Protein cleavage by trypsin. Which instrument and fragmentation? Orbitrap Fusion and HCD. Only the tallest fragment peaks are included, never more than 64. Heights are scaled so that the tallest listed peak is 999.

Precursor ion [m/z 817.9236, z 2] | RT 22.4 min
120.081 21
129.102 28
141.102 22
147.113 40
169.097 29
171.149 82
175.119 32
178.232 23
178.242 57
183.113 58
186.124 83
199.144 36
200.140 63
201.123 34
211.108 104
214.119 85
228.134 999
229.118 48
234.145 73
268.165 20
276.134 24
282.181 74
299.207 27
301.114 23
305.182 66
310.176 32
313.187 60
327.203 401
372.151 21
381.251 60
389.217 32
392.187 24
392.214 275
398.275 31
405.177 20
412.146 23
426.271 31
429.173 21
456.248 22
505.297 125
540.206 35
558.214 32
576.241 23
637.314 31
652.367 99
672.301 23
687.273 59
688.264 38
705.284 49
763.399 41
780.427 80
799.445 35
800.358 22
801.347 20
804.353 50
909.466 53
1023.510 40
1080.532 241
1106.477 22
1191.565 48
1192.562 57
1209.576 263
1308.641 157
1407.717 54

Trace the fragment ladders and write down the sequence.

The neutral mass is 1633.833 Da for the 2+ precursor at m/z 817.9236.

Take water plus a proton (19.018) as the start and read the y series from the C-terminus:
y1 147.113: +128.095 = K
y2 234.145: +87.032 = S
y3 305.182: +71.037 = A
y4 392.214: +87.032 = S
y5 505.297: +113.083 = L/I
y6 652.367: +147.070 = F
y7 780.427: +128.060 = Q
y8 909.466: +129.039 = E
y9 1023.510: +114.044 = N
y10 1080.532: +57.022 = G
y11 1209.576: +129.044 = E
y12 1308.641: +99.065 = V
y13 1407.717: +99.076 = V
Step from the final y ion to the whole peptide (MH+): 227.12 = a gap, perhaps A + R, or L/I + N, or Q + V

b series (read from the N-terminus; start 1.007, a proton):
b2 228.134: +227.127 = a gap, perhaps A + R, or L/I + N, or Q + V
b3 327.203: +99.069 = V
b4 426.271: +99.068 = V

These steps get as far as <gap 227.127>VVEGNEQFLSASK, leaving the gaps open. Read L as L or I.

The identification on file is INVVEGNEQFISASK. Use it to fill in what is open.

IN accounts for the 227.127 gap (calc. 227.127).
Peptide mass: 1633.831 Da (calculated).

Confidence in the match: 0.99
Ions assigned: [(120.081, "F immonium"), (129.102, "y1-H2O"), (147.113, "y1"), (171.149, "internal VV-CO"), (183.113, "internal IS-H2O"), (186.124, "internal NV-CO"), (199.144, "internal VV"), (200.140, "a2"), (201.123, "internal IS"), (211.108, "b2-NH3"), (214.119, "internal NV"), (228.134, "b2"), (229.118, "internal VE"), (234.145, "y2"), (276.134, "internal QF"), (299.207, "a3"), (301.114, "internal EGN"), (305.182, "y3"), (310.176, "b3-NH3"), (313.187, "internal NVV"), (327.203, "b3"), (372.151, "internal NEQ"), (389.217, "internal QFI"), (392.214, "y4"), (398.275, "a4"), (405.177, "internal EQF"), (426.271, "b4"), (429.173, "internal GNEQ"), (505.297, "y5"), (652.367, "y6"), (763.399, "y7-NH3"), (780.427, "y7"), (909.466, "y8"), (1023.510, "y9"), (1080.532, "y10"), (1191.565, "y11-H2O"), (1192.562, "y11-H2O isotope"), (1209.576, "y11"), (1308.641, "y12"), (1407.717, "y13")]